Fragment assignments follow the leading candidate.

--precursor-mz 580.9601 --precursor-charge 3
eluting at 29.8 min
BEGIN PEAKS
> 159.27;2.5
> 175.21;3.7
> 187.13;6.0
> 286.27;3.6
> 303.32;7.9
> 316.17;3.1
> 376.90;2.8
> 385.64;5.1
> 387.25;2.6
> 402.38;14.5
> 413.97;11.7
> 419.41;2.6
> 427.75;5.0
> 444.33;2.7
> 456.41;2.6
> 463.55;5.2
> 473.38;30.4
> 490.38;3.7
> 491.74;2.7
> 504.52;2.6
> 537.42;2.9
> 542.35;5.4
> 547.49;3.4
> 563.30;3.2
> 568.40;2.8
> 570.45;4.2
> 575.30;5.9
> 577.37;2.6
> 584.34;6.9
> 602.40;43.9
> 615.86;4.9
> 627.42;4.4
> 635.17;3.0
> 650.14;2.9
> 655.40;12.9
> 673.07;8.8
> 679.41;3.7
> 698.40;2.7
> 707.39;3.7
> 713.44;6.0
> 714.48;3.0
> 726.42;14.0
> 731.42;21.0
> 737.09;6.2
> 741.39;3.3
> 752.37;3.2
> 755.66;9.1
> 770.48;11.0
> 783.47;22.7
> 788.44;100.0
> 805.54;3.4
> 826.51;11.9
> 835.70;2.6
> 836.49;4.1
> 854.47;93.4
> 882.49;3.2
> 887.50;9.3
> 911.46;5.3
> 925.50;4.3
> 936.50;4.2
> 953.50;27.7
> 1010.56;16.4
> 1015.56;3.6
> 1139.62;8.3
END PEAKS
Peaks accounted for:
y1 +R 175.21
y2 +Q 303.32
y3 +V 402.38
y4 +A 473.38
y5 +E 602.40
y6 +E 731.42
y7 +G 788.44
y8 +V 887.50
y8++ 444.33
y10 +GA 1015.56
y16++ 835.70
b5 542.35
b6 +L 655.40
b7 +A 726.42
b8 +G 783.47
b9 +A 854.47
b9++ 427.75
b10 +V 953.50
b11 +G 1010.56
b12 +E 1139.62
b12++ 570.45
y2-NH3 286.27
y5-H2O 584.34
y6-H2O 713.44
y7-H2O 770.48
b4-H2O 387.25
b9-H2O 836.49
a6 627.42
a7 698.40
y16-H2O++ or a9 826.51
Proposed peptide: AGFEHLAGAVGEEAVQR, confident
Molecular formula: C75H117N23O25 | Monoisotopic mass: 1739.8591 Da | Mass error: -0.4 ppm | Share of listed intensity explained: 78% | Backbone bonds with an ion: 13 of 16 | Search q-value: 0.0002

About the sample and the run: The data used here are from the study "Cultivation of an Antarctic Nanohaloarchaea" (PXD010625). Digest: trypsin. The instrument used was Orbitrap Fusion Lumos. Fragment masses are of low resolution, good to about 0.5 m/z.